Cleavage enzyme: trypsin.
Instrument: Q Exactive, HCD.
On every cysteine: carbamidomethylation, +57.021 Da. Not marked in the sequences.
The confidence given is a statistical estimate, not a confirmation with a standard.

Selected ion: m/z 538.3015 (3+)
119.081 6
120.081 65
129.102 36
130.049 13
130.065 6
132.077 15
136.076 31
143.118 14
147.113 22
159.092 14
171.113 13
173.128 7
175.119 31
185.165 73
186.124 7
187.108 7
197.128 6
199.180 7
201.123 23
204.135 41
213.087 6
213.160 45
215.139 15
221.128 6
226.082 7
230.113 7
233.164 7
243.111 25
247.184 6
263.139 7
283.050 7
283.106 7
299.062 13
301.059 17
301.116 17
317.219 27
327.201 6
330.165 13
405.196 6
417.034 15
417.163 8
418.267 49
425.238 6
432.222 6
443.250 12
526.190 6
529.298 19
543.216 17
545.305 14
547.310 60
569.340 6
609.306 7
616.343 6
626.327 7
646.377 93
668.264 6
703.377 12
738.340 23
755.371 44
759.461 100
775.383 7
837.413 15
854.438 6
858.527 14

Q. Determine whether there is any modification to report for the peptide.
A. No reportable modification.

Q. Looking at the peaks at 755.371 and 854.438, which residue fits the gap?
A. Peak-to-peak difference 99.067; matches valine (V), residue mass 99.068.

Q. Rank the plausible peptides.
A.
* IVNQGNEVLVETLGK, very strong

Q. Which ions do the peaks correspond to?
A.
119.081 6 ?
120.081 65 ?
129.102 36 y1-H2O
130.049 13 ?
130.065 6 ?
132.077 15 ?
136.076 31 ?
143.118 14 LG-CO internal
147.113 22 y1
159.092 14 ?
171.113 13 LG internal
173.128 7 ?
175.119 31 ?
185.165 73 a2
186.124 7 y2-H2O
187.108 7 y2-NH3
197.128 6 TL-H2O internal
199.180 7 ?
201.123 23 y4-NH3++
204.135 41 y2
213.087 6 ?
213.160 45 b2
215.139 15 TL internal
221.128 6 ?
226.082 7 ?
230.113 7 ?
233.164 7 ?
243.111 25 NQ internal
247.184 6 ?
263.139 7 ?
283.050 7 ?
283.106 7 GNE-H2O internal
299.062 13 ?
301.059 17 ?
301.116 17 GNE internal
317.219 27 y3
327.201 6 b3
330.165 13 VET internal
405.196 6 ?
417.034 15 ?
417.163 8 ?
418.267 49 y4
425.238 6 ?
432.222 6 ?
443.250 12 LVET internal
526.190 6 ?
529.298 19 y5-H2O
543.216 17 ?
545.305 14 ?
547.310 60 y5
569.340 6 ?
609.306 7 ?
616.343 6 ?
626.327 7 b6
646.377 93 y6
668.264 6 ?
703.377 12 ?
738.340 23 b7-NH3
755.371 44 b7
759.461 100 y7
775.383 7 ?
837.413 15 b8-NH3
854.438 6 b8
858.527 14 y8

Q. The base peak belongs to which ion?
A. It is y7 at m/z 759.461: the last 7 residues (LVETLGK), charge 1+.

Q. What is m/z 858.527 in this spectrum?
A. That's y8 at m/z 858.527, in other words the last 8 residues (VLVETLGK), charge 1+.

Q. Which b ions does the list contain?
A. b2, b3, b6, b7 and b8.